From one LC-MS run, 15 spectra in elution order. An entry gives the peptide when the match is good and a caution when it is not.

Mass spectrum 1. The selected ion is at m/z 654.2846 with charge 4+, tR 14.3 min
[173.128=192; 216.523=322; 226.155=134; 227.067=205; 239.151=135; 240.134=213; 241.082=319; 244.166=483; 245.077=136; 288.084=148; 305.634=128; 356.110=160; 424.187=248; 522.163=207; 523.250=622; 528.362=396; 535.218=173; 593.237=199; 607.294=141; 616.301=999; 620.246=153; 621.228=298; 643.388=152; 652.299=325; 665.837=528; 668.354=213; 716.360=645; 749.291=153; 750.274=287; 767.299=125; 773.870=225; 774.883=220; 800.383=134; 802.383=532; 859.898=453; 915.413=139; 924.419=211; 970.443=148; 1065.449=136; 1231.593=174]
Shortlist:
* QKS[Phospho]DVEEDGDTVSQEEDDRKPK | 85%
* none of these | 15%
Modifications: phosphorylation on S3 | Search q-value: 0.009 | Precursor neutral mass: 2613.109 Da | Order not fixed by the main ion series: Q1-E6, S13-D17, R19-K20, P21-K22
Matched peaks: {"y10++": 616.301, "y12++": 716.360, "y14++": 802.383, "y11++": 665.837, "y2": 244.166, "y15++": 859.898, "y4": 528.362, "b5-NH3": 621.228, "b6-NH3": 750.274, "y13++": 773.870, "b2-NH3": 240.134, "y16++": 924.419, "b4-NH3": 522.163, "int. ED-H2O": 227.067, "y10": 1231.593, "b5-H2O": 620.246, "b6-H2O": 749.291, "y5": 643.388, "int. DGD": 288.084, "y10-H2O++": 607.294, "y16-H2O++": 915.413, "int. ED": 245.077, "b2-H2O": 239.151, "y2-H2O": 226.155, "b6": 767.299}

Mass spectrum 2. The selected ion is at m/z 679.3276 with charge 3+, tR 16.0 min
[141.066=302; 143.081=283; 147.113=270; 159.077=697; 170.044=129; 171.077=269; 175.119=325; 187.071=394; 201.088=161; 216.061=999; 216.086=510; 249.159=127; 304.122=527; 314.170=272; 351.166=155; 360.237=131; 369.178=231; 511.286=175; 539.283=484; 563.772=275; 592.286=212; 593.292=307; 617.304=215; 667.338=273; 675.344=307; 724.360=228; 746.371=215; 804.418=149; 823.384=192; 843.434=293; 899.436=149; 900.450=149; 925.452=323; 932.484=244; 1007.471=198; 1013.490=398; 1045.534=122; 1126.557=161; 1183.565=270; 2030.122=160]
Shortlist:
* GEP[Oxidation]GPTGIQGP[Oxidation]P[Oxidation]GPAGEEGKR | 70%
* none of these | 30%
Precursor neutral mass: 2034.961 Da
Matched peaks: {"a2": 159.077, "int. P[Oxidation]GPTGI": 539.283, "y10": 1013.490, "b2": 187.071, "y1": 175.119, "y19++": 925.452, "y6": 675.344, "y8": 843.434, "y11++": 563.772, "y12": 1183.565, "int. P[Oxidation]GPT": 369.178, "y19+++": 617.304, "y7": 746.371, "y12++": 592.286, "y11": 1126.557, "y9": 900.450, "y3": 360.237}

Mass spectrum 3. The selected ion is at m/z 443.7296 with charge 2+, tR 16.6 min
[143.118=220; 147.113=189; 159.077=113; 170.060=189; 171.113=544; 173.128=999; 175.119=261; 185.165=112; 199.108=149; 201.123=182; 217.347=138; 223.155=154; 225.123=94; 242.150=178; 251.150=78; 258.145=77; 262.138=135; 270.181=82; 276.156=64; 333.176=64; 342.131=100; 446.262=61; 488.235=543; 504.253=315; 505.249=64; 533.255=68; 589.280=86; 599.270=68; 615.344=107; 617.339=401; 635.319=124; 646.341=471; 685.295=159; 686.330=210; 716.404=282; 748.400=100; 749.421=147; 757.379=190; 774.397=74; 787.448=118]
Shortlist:
* SLPTPEDK | 98%
Modifications: none | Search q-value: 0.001 | Precursor neutral mass: 885.445 Da | Order not fixed by the main ion series: S1-L2, P5-E6
Matched peaks: {"a2": 173.128, "y4": 488.235, "y6": 686.330, "y1": 147.113, "b2": 201.123, "y2": 262.138, "int. PED": 342.131, "y5": 589.280, "a3": 270.181}

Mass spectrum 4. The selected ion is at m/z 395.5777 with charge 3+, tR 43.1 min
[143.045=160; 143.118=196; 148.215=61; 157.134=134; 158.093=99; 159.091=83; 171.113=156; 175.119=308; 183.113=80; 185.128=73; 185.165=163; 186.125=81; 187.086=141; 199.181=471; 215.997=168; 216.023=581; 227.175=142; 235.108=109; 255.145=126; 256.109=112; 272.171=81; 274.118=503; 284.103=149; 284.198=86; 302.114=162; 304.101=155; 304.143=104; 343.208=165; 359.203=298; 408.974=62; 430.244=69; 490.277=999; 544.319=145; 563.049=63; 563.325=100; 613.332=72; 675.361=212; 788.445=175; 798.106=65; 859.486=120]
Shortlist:
* LIVALMK[Carbamidomethyl]PSR | 75%
* none of these | 25%
Precursor neutral mass: 1183.711 Da
Matched peaks: {"a2": 199.181, "y1": 175.119, "y3": 359.203, "y5": 675.361, "y6": 788.445, "y4": 544.319, "b2": 227.175, "y7": 859.486, "y1-NH3": 158.093, "int. IVA": 284.198, "y7++": 430.244}

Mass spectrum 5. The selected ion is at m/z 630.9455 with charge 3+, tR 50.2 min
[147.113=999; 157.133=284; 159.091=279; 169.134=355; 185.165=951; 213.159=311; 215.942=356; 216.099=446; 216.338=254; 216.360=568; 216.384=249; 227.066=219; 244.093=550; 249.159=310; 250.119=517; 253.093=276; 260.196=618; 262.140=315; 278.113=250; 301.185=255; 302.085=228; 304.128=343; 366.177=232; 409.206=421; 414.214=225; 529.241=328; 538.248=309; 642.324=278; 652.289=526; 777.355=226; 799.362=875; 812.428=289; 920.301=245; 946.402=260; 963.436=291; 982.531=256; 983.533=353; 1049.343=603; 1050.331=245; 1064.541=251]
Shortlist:
* YIHDLSSEM[Oxidation]FNEFDK | 99%
Modifications: oxidation on M9 | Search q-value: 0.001 | Precursor neutral mass: 1889.815 Da | Order not fixed by the main ion series: Y1-H3, S6-E8
Matched peaks: {"y1": 147.113, "y6": 799.362, "y5": 652.289, "y3": 409.206, "b4": 529.241, "y2": 262.140, "a2": 249.159, "y4": 538.248, "b5": 642.324, "y7": 946.402, "int. IHD": 366.177, "b3": 414.214}

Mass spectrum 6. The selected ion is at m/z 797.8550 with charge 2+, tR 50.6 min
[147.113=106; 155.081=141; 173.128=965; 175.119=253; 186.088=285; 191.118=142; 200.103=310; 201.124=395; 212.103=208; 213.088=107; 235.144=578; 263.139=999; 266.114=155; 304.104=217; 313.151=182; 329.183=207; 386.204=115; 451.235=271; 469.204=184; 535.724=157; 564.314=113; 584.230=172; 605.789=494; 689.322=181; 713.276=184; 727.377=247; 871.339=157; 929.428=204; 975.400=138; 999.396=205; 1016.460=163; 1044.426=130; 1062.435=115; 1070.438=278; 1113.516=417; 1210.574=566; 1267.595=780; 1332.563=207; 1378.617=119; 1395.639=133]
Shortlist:
* VYPNGAEDESAQAFP | 80%
* none of these | 20%
Precursor neutral mass: 1593.695 Da
Matched peaks: {"b2": 263.139, "a2": 235.144, "b13": 1332.563, "b9": 975.400, "b10-H2O": 1044.426, "b10": 1062.435}

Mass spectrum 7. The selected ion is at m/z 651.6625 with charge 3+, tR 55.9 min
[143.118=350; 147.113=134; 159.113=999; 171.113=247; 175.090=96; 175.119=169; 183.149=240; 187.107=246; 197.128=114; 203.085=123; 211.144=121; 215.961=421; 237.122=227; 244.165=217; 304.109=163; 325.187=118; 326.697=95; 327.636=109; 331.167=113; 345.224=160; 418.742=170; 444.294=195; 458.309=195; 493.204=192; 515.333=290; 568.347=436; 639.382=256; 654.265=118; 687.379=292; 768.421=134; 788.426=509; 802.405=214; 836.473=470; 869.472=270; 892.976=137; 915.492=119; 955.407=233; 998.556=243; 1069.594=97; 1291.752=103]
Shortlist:
* PSSMNHMVAPITGGDIGIR | 90%
Modifications: none | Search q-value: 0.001 | Precursor neutral mass: 1951.966 Da | Order not fixed by the main ion series: P1-H6, M7-V8, P10-I11, G13-D15, G17-I18
Matched peaks: {"y8": 788.426, "y7": 687.379, "y10": 998.556, "b9": 955.407, "y4": 458.309, "y1": 175.119, "y3": 345.224, "b6": 654.265, "b6++": 327.636, "y11": 1069.594}

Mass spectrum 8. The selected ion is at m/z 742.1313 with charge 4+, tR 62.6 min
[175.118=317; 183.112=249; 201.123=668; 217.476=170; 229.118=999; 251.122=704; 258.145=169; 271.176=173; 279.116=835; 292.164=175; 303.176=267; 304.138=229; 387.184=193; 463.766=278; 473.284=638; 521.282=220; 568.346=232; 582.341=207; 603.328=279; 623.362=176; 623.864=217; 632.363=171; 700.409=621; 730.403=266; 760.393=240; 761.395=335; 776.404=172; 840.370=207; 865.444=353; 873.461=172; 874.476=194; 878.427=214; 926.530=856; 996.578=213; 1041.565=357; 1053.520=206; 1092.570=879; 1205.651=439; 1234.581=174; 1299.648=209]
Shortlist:
* YKPDEQPSLVPHHDASTFTINIALNR as its M+2 isotope | 60%
* none of these | 40%
Precursor neutral mass: 2964.496 Da (M+2 peak)
Matched peaks: {"y4": 473.284, "y6": 700.409, "y1": 175.118, "b2": 292.164}

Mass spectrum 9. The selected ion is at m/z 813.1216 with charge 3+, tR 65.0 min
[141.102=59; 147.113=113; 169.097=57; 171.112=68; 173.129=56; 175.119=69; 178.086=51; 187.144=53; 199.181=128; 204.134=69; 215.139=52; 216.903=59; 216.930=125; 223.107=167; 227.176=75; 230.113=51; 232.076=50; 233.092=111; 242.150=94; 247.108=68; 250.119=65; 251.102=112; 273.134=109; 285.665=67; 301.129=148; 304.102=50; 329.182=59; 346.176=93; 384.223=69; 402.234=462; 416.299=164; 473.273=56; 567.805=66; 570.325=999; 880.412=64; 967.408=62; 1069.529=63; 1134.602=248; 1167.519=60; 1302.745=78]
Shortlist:
* RPGPAGELLLQGIPTGSAPALQHR as its M+1 isotope | 35%
* none of these | 65%
Precursor neutral mass: 2436.343 Da (M+1 peak)
Matched peaks: {"y11": 1134.602, "b13": 1302.745, "y1": 175.119, "y11++": 567.805}

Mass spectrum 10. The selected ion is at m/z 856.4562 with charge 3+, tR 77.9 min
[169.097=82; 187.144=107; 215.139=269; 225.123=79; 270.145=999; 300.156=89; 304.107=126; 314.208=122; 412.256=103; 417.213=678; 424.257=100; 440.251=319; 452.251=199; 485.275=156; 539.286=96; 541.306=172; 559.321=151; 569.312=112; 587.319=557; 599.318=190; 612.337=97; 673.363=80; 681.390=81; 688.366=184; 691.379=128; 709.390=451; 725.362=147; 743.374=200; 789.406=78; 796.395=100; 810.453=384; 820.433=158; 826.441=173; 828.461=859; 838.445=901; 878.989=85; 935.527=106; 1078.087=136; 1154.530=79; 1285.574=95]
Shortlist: unknown
Precursor neutral mass: 2566.347 Da

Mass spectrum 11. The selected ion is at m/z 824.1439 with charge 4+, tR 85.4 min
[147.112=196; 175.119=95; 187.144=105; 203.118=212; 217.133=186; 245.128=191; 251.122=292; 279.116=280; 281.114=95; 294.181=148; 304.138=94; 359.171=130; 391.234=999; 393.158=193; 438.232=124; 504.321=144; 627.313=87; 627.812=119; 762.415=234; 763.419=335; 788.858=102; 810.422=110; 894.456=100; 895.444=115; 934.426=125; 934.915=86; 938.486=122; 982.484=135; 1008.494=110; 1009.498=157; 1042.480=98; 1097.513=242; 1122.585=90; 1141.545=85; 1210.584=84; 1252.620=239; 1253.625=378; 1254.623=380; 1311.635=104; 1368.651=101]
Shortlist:
* SKTDC[Carbamidomethyl]HAGVGGTIYEYGALTIDGEEYIPFK as its M+2 isotope | 90%
Modifications: carbamidomethylation on C5 | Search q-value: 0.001 | Precursor neutral mass: 3292.546 Da (M+2 peak) | Order not fixed by the main ion series: S1-E15, Y16-A18, G23-Y26
Matched peaks: {"y3": 391.234, "y9": 1097.513, "y1": 147.112, "y2": 294.181, "y4": 504.321, "y8": 982.484, "b18++": 934.426, "y11": 1311.635, "b15++": 788.858, "y10": 1210.584}

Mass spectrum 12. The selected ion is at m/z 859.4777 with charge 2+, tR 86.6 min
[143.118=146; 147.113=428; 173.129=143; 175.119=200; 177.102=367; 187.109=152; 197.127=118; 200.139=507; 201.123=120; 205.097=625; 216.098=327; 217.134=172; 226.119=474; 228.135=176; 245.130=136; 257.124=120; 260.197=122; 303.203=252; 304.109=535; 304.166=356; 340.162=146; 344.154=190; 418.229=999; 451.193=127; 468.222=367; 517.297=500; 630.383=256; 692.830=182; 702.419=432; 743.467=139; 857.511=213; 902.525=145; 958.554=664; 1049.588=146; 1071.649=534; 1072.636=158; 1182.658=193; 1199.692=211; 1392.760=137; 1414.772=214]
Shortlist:
* GFVSQQLTNLLVN[Deamidated]GVK | 99%
Modifications: deamidation on N13 | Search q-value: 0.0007 | Precursor neutral mass: 1716.941 Da | Order not fixed by the main ion series: G1-F2, S4-Q5, G14-V15
Matched peaks: {"y4": 418.229, "y9": 958.554, "b2": 205.097, "y10": 1071.649, "int. NL-CO": 200.139, "y5": 517.297, "y1": 147.113, "a2": 177.102, "b3": 304.166, "int. SQ": 216.098, "y6": 630.383, "y3": 303.203, "y8": 857.511, "y11": 1199.692, "int. SQQ": 344.154, "int. NL": 228.135, "int. VS": 187.109, "y7": 743.467, "int. QQ": 257.124}

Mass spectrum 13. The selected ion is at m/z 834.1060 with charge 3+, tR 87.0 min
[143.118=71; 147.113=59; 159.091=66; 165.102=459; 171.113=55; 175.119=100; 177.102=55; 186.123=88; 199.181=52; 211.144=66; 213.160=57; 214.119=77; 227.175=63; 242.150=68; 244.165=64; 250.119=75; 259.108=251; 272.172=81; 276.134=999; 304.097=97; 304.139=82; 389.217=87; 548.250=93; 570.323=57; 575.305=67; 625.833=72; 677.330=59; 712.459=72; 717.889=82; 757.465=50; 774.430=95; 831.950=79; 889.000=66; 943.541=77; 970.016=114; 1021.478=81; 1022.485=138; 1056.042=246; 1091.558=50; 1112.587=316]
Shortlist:
* FQIGDYLDIAITPPNRAPPTSGR as its M+1 isotope | 90%
Modifications: none | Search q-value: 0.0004 | Precursor neutral mass: 2499.296 Da (M+1 peak) | Order not fixed by the main ion series: F1-Q2, G4-D5, Y6-L7, A10-I11, P13-G22
Matched peaks: {"b2": 276.134, "y21++": 1112.587, "b2-NH3": 259.108, "y20++": 1056.042, "y18++": 970.016, "y1": 175.119, "y15++": 774.430, "b3": 389.217, "y14++": 717.889, "y16++": 831.950, "y12++": 625.833, "int. IG-CO": 143.118, "int. QI": 242.150, "y11++": 575.305, "int. IG": 171.113}

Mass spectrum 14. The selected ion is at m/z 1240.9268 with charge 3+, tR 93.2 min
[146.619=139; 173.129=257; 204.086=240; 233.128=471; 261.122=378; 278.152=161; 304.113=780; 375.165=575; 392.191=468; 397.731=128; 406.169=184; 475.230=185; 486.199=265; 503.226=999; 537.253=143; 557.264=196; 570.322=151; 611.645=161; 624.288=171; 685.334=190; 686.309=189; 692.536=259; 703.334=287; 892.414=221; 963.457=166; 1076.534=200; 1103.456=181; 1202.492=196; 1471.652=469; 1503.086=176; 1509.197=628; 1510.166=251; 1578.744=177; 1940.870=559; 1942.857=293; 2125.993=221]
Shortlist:
* SLPYNQPGTC[Carbamidomethyl]YTLVALPKEDPTAVAC[Carbamidomethyl]TFSC[Carbamidomethyl]VMK as its M+2 isotope | 60%
* none of these | 40%
Precursor neutral mass: 3719.759 Da (M+2 peak)
Matched peaks: {"int. PYN": 375.165, "y17": 1940.870, "y13": 1471.652, "y2-NH3": 261.122, "b6": 703.334, "a2": 173.129, "b5-H2O": 557.264, "b6-H2O": 685.334, "b6-NH3": 686.309, "int. YNQ": 406.169, "y9": 1103.456, "y5": 624.288, "y2": 278.152, "y4": 537.253}

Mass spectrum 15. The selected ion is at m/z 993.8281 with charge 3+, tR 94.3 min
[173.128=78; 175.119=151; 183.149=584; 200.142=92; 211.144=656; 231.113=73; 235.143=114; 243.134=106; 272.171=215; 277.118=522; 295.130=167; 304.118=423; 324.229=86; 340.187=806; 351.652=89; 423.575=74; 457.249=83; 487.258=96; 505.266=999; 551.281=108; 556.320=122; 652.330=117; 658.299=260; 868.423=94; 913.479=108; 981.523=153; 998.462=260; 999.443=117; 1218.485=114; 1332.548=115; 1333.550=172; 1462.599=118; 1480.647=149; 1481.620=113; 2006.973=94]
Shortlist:
* MGQPMLPILPPQLDSNDSEIEDVNAPR as its M+3 isotope | 90%
Modifications: none | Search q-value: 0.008 | Precursor neutral mass: 2978.462 Da (M+3 peak) | Order not fixed by the main ion series: M1-L6, P7-L9, P10-E19, I20-D22, N24-A25
Matched peaks: {"y18++": 998.462, "b6": 658.299, "y2": 272.171, "b9": 981.523, "y1": 175.119, "y5": 556.320, "y8": 913.479, "y4": 457.249}

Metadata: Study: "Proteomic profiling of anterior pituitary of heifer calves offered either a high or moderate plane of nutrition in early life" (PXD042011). The sample was sourced from Bos taurus. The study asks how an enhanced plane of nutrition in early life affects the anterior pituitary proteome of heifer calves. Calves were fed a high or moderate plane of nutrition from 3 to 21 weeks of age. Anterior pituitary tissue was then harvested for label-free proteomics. Experimental condition: material: anterior pituitary; time: 21 weeks of age. Protease for the digest: trypsin. Instrument: Q Exactive HF, HCD.